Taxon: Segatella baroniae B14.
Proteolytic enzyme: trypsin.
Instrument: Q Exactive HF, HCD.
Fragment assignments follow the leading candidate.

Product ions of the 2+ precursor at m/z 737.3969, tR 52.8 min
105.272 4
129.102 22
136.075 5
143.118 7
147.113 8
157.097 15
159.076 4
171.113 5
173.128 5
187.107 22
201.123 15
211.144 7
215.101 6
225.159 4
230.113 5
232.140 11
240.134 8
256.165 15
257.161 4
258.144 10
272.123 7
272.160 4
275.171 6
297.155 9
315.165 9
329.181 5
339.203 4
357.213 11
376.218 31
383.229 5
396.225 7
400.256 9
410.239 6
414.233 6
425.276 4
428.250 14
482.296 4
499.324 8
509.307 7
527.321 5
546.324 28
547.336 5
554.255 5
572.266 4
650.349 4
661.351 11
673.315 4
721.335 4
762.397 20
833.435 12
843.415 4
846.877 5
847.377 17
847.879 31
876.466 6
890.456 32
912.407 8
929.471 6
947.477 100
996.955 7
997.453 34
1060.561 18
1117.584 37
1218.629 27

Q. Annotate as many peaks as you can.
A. 947.477 (y10) | 1117.584 (y12) | 890.456 (y9) | 376.218 (y3) | 546.324 (y5) | 1218.629 (y13) | 129.102 (a2) | 762.397 (y7) | 1060.561 (y11) | 201.123 (internal-VT) | 256.165 (b3) | 157.097 (b2) | 833.435 (y8) | 357.213 (b4) | 661.351 (y6) | 258.144 (y2-NH3) | 499.324 (a6) | 147.113 (y1) | 396.225 (b5-H2O) | 509.307 (b6-H2O) | 143.118 (internal-GL-CO) | 929.471 (y10-H2O) | 414.233 (b5) | 275.171 (y2) | 230.113 (internal-TQ) | 527.321 (b6) | 173.128 (internal-VT-CO) | 171.113 (internal-GL) | 329.181 (internal-TGLG) | 272.160 (internal-TGL) | 257.161 (y2-H2O) | 159.076 (internal-TG) | 339.203 (b4-H2O) | 650.349 (y14-H2O²⁺)

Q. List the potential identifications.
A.
- GVVTGLGGATDGITQK (confidence 99%)